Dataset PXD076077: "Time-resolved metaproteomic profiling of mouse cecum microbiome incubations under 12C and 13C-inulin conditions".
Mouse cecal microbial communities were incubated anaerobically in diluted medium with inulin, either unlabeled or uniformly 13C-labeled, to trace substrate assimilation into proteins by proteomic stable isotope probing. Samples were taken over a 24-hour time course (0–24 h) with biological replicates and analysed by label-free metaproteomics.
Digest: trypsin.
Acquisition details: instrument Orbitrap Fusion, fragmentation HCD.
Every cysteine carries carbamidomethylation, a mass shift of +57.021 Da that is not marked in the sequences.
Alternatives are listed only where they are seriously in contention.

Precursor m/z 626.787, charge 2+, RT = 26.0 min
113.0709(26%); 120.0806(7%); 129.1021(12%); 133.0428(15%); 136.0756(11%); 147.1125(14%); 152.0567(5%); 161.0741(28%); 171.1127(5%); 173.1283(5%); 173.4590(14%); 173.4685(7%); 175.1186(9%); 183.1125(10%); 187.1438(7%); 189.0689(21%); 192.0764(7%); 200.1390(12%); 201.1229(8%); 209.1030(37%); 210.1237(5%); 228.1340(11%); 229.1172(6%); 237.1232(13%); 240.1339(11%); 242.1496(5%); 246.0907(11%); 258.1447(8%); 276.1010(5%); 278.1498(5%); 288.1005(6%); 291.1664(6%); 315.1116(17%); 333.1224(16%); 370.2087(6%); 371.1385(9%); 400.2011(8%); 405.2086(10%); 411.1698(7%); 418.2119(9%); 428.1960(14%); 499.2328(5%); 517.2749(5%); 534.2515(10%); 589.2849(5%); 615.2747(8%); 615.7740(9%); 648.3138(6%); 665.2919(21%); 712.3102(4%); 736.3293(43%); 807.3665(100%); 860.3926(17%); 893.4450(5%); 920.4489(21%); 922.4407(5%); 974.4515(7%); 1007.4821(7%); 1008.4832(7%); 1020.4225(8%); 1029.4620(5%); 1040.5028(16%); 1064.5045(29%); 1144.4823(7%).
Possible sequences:
  GMGSIAAMENGSK - 50%
  GMGSLAAMENGSK - 50%
Neutral mass: 1251.559 Da
Peak labels for the first candidate: {"129.1021": "y1-H2O", "147.1125": "y1", "161.0741": "a2", "173.1283": "internal SI-CO", "183.1125": "internal SI-H2O", "189.0689": "b2", "201.1229": "internal SI", "240.1339": "internal GSI-H2O", "246.0907": "b3", "258.1447": "internal GSI", "276.1010": "internal MGS", "291.1664": "y3", "315.1116": "b4-H2O", "333.1224": "b4", "405.2086": "y4", "428.1960": "b5-H2O", "499.2328": "b6-H2O", "534.2515": "y5", "665.2919": "y6", "736.3293": "y7", "807.3665": "y8", "920.4489": "y9", "1007.4821": "y10", "1008.4832": "y10 isotope", "1064.5045": "y11"}